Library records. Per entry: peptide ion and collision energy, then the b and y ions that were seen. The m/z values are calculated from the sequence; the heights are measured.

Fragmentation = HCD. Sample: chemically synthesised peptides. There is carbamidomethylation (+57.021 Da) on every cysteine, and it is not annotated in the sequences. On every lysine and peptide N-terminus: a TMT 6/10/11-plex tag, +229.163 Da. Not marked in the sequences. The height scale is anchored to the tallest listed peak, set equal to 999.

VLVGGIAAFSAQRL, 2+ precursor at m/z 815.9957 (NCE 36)
132.102 20 y1
288.203 40 y2
329.239 999 b1
416.262 40 y3
442.323 789 b2
487.299 30 y4
541.391 390 b3
574.331 40 y5
598.413 110 b4
655.434 200 b5
721.399 40 y6
750.448 130 b13++
768.518 170 b6
792.436 60 y7
839.555 180 b7
863.473 140 y8
910.592 200 b8
976.557 40 y9
1033.579 90 y10
1057.661 70 b9
1090.600 500 y11
1144.693 50 b10
1189.669 400 y12
1215.730 20 b11
1302.753 470 y13
1343.788 30 b12

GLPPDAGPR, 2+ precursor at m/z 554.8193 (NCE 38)
175.119 60 y1
272.172 20 y2
287.192 180 b1
329.193 20 y3
355.185 20 y7++
400.230 999 y4
400.276 370 b2
497.328 30 b3
515.257 20 y5
612.310 20 y6
709.408 420 b5
780.445 40 b6
822.447 20 y8
837.467 50 b7

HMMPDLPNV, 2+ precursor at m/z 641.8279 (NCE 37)
232.129 210 y2
329.182 519 y3
367.229 270 b1
421.199 300 b5++
442.266 20 y4
477.741 20 b6++
498.270 490 b2
526.267 20 b7++
629.310 709 b3
726.363 10 b4
841.390 999 b5
954.474 210 b6

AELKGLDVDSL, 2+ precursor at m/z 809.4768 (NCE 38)
219.134 20 y2
301.207 80 b1
430.250 140 b2
479.310 70 b5++
535.852 90 b6++
543.334 60 b3
593.366 999 b7++
642.900 90 b8++
700.414 689 b9++
743.930 90 b10++
900.592 20 b4
957.613 20 b5
1075.620 30 y8
1185.724 20 b7
1188.704 20 y9
1317.746 20 y10

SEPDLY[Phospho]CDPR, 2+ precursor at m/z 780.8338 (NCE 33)
175.119 50 y1
272.172 999 y2
317.202 20 b1
446.245 120 b2
658.325 70 b4
771.409 20 b5
903.343 20 y6
1115.423 20 y8
1289.496 250 b8

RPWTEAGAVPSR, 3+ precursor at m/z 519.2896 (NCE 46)
175.119 999 y1
180.106 50 y3++
193.639 90 b1++
229.640 10 y4++
242.166 10 b2++
262.151 110 y2
335.205 40 b3++
359.204 819 y3
385.729 60 b4++
386.271 160 b1
450.250 390 b5++
458.272 190 y4
483.324 50 b2
485.769 240 b6++
514.280 939 b7++
529.309 130 y5
549.798 410 b8++
586.331 559 y6
599.333 40 b9++
657.368 549 y7
669.403 20 b3
691.375 20 b11++
770.451 20 b4
786.410 240 y8
887.458 200 y9
899.494 90 b5
970.531 30 b6
1027.552 280 b7
1073.537 60 y10
1098.589 170 b8
1170.590 190 y11
1197.658 20 b9